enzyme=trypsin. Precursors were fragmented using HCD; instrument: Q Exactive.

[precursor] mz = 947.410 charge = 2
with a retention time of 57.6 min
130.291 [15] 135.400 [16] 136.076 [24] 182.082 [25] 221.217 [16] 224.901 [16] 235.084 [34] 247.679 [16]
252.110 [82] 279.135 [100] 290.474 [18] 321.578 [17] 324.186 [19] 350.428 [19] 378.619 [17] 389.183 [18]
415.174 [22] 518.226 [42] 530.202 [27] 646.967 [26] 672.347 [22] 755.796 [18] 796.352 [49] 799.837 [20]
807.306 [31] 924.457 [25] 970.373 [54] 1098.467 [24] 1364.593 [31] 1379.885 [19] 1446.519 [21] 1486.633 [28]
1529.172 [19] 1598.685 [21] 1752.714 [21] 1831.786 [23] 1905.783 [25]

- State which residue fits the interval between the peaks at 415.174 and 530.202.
  Observed 115.028, residue mass 115.027, matched to aspartate (D).

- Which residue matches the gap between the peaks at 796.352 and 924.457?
  The distance between the peaks is 128.105, which fits the residue mass of lysine (K), 128.095.

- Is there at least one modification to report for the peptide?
  No, nothing to report.

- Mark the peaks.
  y1 at 182.082; y2 at 279.135; y6 at 796.352; y7 at 924.457; b2 at 252.110; b3 at 415.174; b4 at 530.202; b6 at 807.306; b7 at 970.373; b8 at 1098.467; b11 at 1486.633; y4-H2O at 518.226; b2-NH3 at 235.084; b12-NH3^2 at 799.837; internal-PYQ at 389.183; Imm-Y at 136.076

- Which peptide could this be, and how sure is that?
  NHYDNYYKPYQEPY - 99%

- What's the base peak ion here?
  Peak at m/z 279.135, assigned y2: the last 2 residues (PY), charge 1+.

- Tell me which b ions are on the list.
  b2, b3, b4, b6, b7, b8 and b11.